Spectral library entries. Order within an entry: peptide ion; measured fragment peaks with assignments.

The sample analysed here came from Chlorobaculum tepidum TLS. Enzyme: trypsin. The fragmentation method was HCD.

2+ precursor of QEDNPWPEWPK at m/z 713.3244
180.102/15
185.128/15
195.076/13
199.107/12
212.103/24
213.087/16
214.118/32
223.155/13
226.155/20 y2-18
227.102/28
228.134/17
230.113/18 a2
231.079/10
241.082/18 b2-17
244.165/74 y2
249.159/18
256.144/23
258.145/10
261.127/10
284.140/26
294.147/14
299.207/32
327.203/14
408.191/10
413.182/36 int. WPE
425.130/17
430.245/28 y3
441.246/58
453.215/10
469.168/14 b4-18
470.152/22 b4-17
472.263/12
473.269/12
505.244/97
510.234/14 int. PWPE
578.305/38
598.412/39
656.340/82 y5
675.353/11
693.331/30
696.311/10 int. PWPEW
703.384/11
704.322/11 p-18^2
707.382/13
711.384/14
774.416/15
820.468/14
838.416/13
842.422/19 y6
856.395/100
867.421/10
898.501/12
899.503/31
921.450/19
934.509/25
939.473/31 y7
955.464/13
978.396/16 b8-18
985.451/15
995.476/18
1056.515/16
1096.528/10
1107.605/13
1240.579/34
Estimated confidence: 99%

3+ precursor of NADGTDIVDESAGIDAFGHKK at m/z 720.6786
185.128/29
185.165/26 int. IV-28
186.087/72 b2
186.124/32
201.123/36 int. DI-28
213.160/33 int. IV
217.082/18 int. TD
221.128/42
228.098/15
229.118/21 int. DI
233.165/16
249.123/21
256.093/32 int. DGT-18
261.159/18
266.161/16 int. HK
274.103/32 int. DGT
284.087/19 b3-17
288.204/21
298.176/20
299.136/18
311.171/15
322.187/31
346.213/23
360.192/15
371.120/25
389.130/45 int. DGTD
412.267/23 y3
434.248/21
461.240/27
462.243/32
469.288/39 y4
474.220/19
616.357/25 y5
656.382/37
687.393/53 y6
687.835/25 y13^2
716.372/15
735.343/18
737.369/42 y14^2
793.911/15 y15^2
802.419/76 y7
826.423/15
844.427/28
871.437/17
882.413/38
953.447/25
957.513/19
967.449/18
972.525/88 y9
987.983/18
1002.131/17
1010.471/57
1028.550/22
1041.549/15
1043.564/56 y10
1080.536/15
1111.516/21
1130.595/75 y11
1191.609/19
1227.599/23
1255.569/70
1259.635/29 y12
1374.666/100 y13
1473.733/58 y14
Estimated confidence: 99%

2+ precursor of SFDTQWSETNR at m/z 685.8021
185.092/2
187.144/8
189.087/5 int. DT-28
198.087/2 int. TN-18
199.071/6 int. DT-18
201.124/3
202.926/2
207.101/3
207.113/100 a2
207.124/3
212.103/3 int. TQ-18
213.088/3
214.118/4
216.098/4 int. TN
217.082/16 int. DT
228.706/2
230.114/8 int. TQ
234.108/3
235.108/29 b2
263.103/8 int. FD
270.125/3
272.135/6 y2-17
288.204/3
289.161/4 y2
299.674/2
321.156/2
326.145/2
327.130/9 int. DTQ-18
327.203/3
328.114/3
342.502/2
345.142/6 int. DTQ
350.135/17 b3
356.157/4
367.023/2
373.183/4 y3-17
373.591/3
390.210/15 y3
433.171/7 b4-18
437.559/2
450.201/3
451.182/10 b4
451.712/3 y7-18^2
472.663/2
519.253/12 y4
561.230/3 b5-18
589.260/4 y5-17
606.285/61 y5
670.413/2
721.070/2
735.287/2
774.354/5 y6-18
775.336/7 y6-17
792.363/97 y6
902.413/3 y7-18
903.396/12 y7-17
920.421/31 y7
967.641/3
1003.458/3 y8-18
1021.469/31 y8
1118.487/10 y9-18
1119.476/8 y9-17
1136.496/40 y9
1201.039/3
Estimated confidence: 99%

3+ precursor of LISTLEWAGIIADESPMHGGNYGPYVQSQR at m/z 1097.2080
199.180/75 a2
210.824/16
215.139/24 int. TL
225.555/15
227.175/44 b2
229.118/22
242.150/21 int. AGI
243.134/24 int. LE
284.160/56
303.178/19 y2
315.145/26 int. WAG
315.937/16
316.129/21 int. EW
344.182/20 int. TLE
359.240/18
371.193/18
390.209/20 y3
397.244/31 b4-18
415.253/20 b4
431.213/32 int. STLE
518.268/37 y4
742.479/17
845.891/21 y15^2
864.969/22
934.472/33 y8
953.925/26 y17^2
1002.441/25 y18-18^2
1002.566/24
1046.949/26 y19^2
1047.460/45
1104.004/28
1174.690/23
1188.556/40 y22^2
1211.581/20 y10
1237.694/19
1261.746/25
1268.594/34 y11
1269.616/21
1325.621/100 y12
1462.682/42 y13
1589.745/40
1645.901/44
1690.777/52 y15
1709.888/41
1777.819/20 y16
Estimated confidence: 99%

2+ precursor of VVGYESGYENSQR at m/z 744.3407
183.113/3
193.097/24 int. GY-28
199.144/23 b2
219.116/37
221.092/15 int. GY
221.112/3
247.111/10
256.165/16 b3
265.118/3 int. YE-28
293.114/4 int. YE
297.155/3
303.178/2 y2
320.160/4 int. VGY
350.136/5 int. GYE
361.154/4
390.210/4 y3
391.235/9
419.157/3
449.202/3 int. VGYE
504.253/14 y4
556.252/2
616.340/3
633.295/13 y5
680.347/4
681.340/3
688.382/4
751.377/6
796.358/11 y6
803.467/2
816.420/3
817.426/5
853.379/34 y7
880.420/3
881.418/4
917.465/2
918.471/3
922.399/4 y8-18
923.389/2 y8-17
938.930/2
940.412/79 y8
974.490/3
975.494/9
1000.543/2
1039.490/6
1051.444/9 y9-18
1061.522/4
1062.521/11
1069.454/58 y9
1109.501/3
1125.526/3
1126.523/5
1159.548/4
1175.566/6
1176.570/16
1222.552/3
1232.517/13 y10
1239.559/5
1240.570/9
1271.526/3 y11-18
1272.517/5 y11-17
1286.612/3
1289.539/100 y11
1350.610/3
1388.609/5 y12
Estimated confidence: 99%

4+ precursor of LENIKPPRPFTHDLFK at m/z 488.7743
183.113/7
197.128/6
199.180/5
200.139/39
201.123/5
215.139/57 a2
226.082/13
228.134/10
243.134/26 b2
244.093/19
252.171/6
253.093/5
255.624/8
269.622/13
294.181/34 y2
312.167/9
326.164/15
357.177/13 b3
368.707/4
382.706/7
400.984/6
401.178/9
407.265/17 y3
411.217/15
418.995/20
452.247/13 y11^3
453.760/6
458.307/6
460.288/14
472.246/7
474.738/43
520.226/5
522.291/9 y4
531.280/20
531.325/35
538.237/62
538.786/9
590.816/7
595.328/11
600.319/5
604.815/9
607.664/5
608.331/5
613.819/5
623.327/5
629.340/14 y10^2
644.409/9
651.320/21
652.851/6
668.861/11 y11-18^2
669.361/16 y11-18^2 13C
677.866/100 y11^2
701.430/57
707.866/5
733.406/6 y12-17^2
741.914/25 y12^2
814.514/17
821.426/10
833.444/6
851.414/6
948.468/43
1004.516/6 y8
1061.552/12
1076.565/5
Estimated confidence: 99%